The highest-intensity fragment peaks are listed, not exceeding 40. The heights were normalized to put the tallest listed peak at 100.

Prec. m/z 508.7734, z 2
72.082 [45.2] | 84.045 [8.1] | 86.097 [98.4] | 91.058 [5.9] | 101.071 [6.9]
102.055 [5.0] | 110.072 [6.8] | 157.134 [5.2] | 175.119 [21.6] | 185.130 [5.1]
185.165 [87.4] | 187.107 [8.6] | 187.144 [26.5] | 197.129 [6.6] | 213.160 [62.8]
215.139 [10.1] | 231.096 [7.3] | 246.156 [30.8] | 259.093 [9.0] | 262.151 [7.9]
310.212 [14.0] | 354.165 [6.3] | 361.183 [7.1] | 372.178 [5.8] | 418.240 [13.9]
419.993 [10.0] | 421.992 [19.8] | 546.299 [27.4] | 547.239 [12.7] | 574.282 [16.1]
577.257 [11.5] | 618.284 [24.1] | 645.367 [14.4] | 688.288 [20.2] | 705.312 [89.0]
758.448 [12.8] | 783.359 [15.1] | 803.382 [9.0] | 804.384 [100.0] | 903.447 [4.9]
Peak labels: 72.082 = V immonium; 86.097 = L/I immonium; 175.119 = y(1); 185.165 = a(2); 187.107 = internal VS; 213.160 = b(2); 246.156 = y(2); 361.183 = y(3); 618.284 = y(6); 688.288 = y(7)-NH3; 705.312 = y(7); 804.384 = y(8); 903.447 = y(9)
Top candidate: LVVSAADDAR
Assignment confidence: 0.99
Mods: none | Theoretical neutral mass: 1015.5298 Da | Error: +2.4 ppm | Measured neutral mass: 1015.532 Da | Residues the ladder does not order: A5-D7

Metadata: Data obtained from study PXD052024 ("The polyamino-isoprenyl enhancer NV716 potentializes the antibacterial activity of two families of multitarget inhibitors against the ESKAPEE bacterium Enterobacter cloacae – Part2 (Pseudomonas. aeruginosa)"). The sample was prepared from Pseudomonas aeruginosa BWHPSA046. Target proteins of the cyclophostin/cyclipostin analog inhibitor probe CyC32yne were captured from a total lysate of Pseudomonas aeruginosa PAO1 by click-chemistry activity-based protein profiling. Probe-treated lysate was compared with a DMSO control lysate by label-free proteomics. Experimental condition: strain: PAO1; material: total cell lysate; extract: streptavidin enrichment of desthiobiotin-clicked proteins. Protease for the digest: trypsin. For these measurements the instrument was Q Exactive Plus. Multiply charged fragments may be listed at their singly charged m/z, since the data were charge-deconvoluted.